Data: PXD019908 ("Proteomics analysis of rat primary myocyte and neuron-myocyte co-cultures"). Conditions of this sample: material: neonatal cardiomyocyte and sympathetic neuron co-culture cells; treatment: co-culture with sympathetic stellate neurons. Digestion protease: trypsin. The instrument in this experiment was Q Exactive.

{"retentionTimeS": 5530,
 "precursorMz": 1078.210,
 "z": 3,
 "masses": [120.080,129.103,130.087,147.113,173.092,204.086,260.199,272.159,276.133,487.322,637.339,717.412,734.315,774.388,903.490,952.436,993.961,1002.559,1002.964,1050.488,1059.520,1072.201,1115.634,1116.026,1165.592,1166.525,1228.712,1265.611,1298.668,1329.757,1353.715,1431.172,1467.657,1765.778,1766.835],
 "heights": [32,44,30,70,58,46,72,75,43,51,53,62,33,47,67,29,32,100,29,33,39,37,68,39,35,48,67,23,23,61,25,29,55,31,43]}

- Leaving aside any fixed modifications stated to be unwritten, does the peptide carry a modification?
  Yes, the following: deamidation on Q16.

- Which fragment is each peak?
  129.103 [y1-H2O+]; 130.087 [y1-NH3+]; 147.113 [y1+]; 173.092 [b2+]; 260.199 [y2+]; 272.159 [b3+]; 487.322 [y4+]; 637.339 [b6+]; 717.412 [y6+]; 734.315 [b13++]; 774.388 [b7+]; 903.490 [y8+]; 952.436 [b17++]; 993.961 [b18-H2O++]; 1002.559 [y9+]; 1002.964 [b18++]; 1050.488 [b19-H2O++]; 1072.201 [p-H2O+++]; 1115.634 [y10+]; 1116.026 [b20++]; 1165.592 [b21++]; 1166.525 [b10+]; 1228.712 [y11+]; 1265.611 [b11+]; 1298.668 [y23++]; 1329.757 [y12+]; 1467.657 [b13+]

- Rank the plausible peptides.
  #1 TAVIDHHNYDVSDLGQ(+0.98)HTLIVADTENLLK (confidence 0.90)

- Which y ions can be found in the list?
  y1, y2, y4, y6, y8, y9, y10, y11, y12 and y23.

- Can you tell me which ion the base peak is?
  The peak at m/z 1002.559 is assigned to y9+, which represents the last 9 residues (VADTENLLK), charge 1+.

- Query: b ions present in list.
  b2, b3, b6, b7, b10, b11, b13, b17, b18, b20 and b21.

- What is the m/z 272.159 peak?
  At m/z 272.159: b3+, corresponding to the first 3 residues (TAV), charge 1+.